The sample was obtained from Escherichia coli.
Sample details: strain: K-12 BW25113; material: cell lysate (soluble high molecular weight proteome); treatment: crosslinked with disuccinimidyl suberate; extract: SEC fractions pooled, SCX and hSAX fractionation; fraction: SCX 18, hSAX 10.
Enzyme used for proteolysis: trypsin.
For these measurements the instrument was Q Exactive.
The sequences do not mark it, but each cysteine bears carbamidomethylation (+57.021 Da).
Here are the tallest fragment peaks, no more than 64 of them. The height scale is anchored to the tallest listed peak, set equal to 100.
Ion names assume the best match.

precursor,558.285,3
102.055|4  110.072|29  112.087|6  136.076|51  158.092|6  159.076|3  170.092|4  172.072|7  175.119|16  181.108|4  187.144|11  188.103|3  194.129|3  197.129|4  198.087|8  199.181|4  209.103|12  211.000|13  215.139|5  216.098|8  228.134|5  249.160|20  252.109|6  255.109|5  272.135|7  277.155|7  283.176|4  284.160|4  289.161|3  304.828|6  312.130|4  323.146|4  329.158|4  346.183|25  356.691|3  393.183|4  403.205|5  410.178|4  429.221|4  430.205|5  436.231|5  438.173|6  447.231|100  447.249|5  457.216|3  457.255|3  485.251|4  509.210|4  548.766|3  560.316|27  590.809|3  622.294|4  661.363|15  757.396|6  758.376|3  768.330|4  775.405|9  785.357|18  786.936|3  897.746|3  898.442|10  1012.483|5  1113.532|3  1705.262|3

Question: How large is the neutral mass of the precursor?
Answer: 1671.833 Da, i.e. (m/z − 1.00728) × 3.

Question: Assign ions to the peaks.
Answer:
* 175.119 = y1
* 289.161 = y2
* 346.183 = y3
* 447.231 = y4
* 560.316 = y5
* 661.363 = y6
* 775.405 = y7
* 277.155 = b2
* 485.251 = b4
* 785.357 = b7
* 393.183 = b7^2+
* 898.442 = b8
* 1012.483 = b9
* 1113.532 = b10
* 158.092 = y1-NH3
* 272.135 = y2-NH3
* 329.158 = y3-NH3
* 429.221 = y4-H2O
* 430.205 = y4-NH3
* 757.396 = y7-H2O
* 758.376 = y7-NH3
* 436.231 = y8-NH3^2+
* 768.330 = b7-NH3
* 249.160 = a2
* 457.255 = a4
* 159.076 = internal TG
* 172.072 = internal NG
* 181.108 = internal AH-CO
* 187.144 = internal TI-CO
* 188.103 = internal NT-CO
* 197.129 = internal TI-H2O
* 198.087 = internal NT-H2O
* 209.103 = internal AH
* 215.139 = internal TI
* 216.098 = internal NT
* 228.134 = internal IN
* 252.109 = internal HN
* 323.146 = internal AHN
* 438.173 = internal HNGE
* 102.055 = Imm-E
* 110.072 = Imm-H
* 112.087 = Imm-R-NH3
* 136.076 = Imm-Y

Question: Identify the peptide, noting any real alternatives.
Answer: {"YLAHNGEINTITGNR": "almost certain"}

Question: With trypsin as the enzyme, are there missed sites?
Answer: Zero missed sites.

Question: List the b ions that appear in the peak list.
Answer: b2, b4, b7, b8, b9 and b10.